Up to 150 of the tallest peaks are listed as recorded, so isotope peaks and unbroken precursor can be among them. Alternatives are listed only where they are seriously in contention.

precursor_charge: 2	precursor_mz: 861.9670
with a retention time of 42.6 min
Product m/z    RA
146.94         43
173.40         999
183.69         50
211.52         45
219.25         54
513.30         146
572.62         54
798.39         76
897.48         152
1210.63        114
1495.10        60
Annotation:
y6	513.30
b8	798.39
b9	897.48
b12	1210.63
Best match: LGEEQVAAVIAEPVIGAG - about even, 60%
Neutral mass: 1721.919 Da

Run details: Source species: Ferrimicrobium acidiphilum DSM 19497. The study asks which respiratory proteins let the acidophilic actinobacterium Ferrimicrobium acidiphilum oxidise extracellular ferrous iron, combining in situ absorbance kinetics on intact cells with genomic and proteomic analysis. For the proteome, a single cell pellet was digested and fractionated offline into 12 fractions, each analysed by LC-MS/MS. Recorded for this sample: run type: fraction series; strain: DSM 19497; material: cells; fraction: basic reverse phase fraction 08. Enzyme used for proteolysis: trypsin. Acquired on Orbitrap Fusion with HCD.